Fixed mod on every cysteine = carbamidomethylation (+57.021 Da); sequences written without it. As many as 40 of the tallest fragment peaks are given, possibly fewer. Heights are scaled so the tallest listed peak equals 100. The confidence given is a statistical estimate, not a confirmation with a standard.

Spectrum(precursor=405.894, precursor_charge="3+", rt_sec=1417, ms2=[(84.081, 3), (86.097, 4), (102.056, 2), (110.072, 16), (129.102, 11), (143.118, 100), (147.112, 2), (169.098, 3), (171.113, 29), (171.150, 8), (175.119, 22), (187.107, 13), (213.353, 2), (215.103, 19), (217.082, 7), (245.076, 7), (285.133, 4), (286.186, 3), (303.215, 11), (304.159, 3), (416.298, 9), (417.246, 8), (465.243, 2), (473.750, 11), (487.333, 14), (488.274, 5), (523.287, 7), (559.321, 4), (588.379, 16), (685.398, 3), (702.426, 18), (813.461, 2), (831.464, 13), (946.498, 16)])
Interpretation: AVVDENTAIKR
Assignment confidence: confident, 99%
Matched intensity: 83% | Bonds covered: 9 of 10 | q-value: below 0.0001 | Precursor neutral mass: 1214.660 Da | Order not fixed by the main ion series: A1-V2
Fragment annotation: 84.081: K-NH3 immonium, 86.097: L/I immonium, 102.056: E immonium, 143.118: a2, 171.113: b2, 175.119: y1, 187.107: int. VD-CO, 215.103: int. VD, 217.082: int. DE-CO, 245.076: int. DE, 286.186: y2-NH3, 303.215: y2, 416.298: y3, 465.243: y8-NH3(2+), 473.750: y8(2+), 487.333: y4, 523.287: y9(2+), 588.379: y5, 685.398: y6-NH3, 702.426: y6, 813.461: y7-H2O, 831.464: y7, 946.498: y8

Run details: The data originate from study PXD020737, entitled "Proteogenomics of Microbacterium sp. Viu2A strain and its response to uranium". Species of origin: Microbacterium sp. Recorded for this sample: strain: Viu2A. The enzyme used for digestion was trypsin. Mass spectrometer used: Q Exactive HF.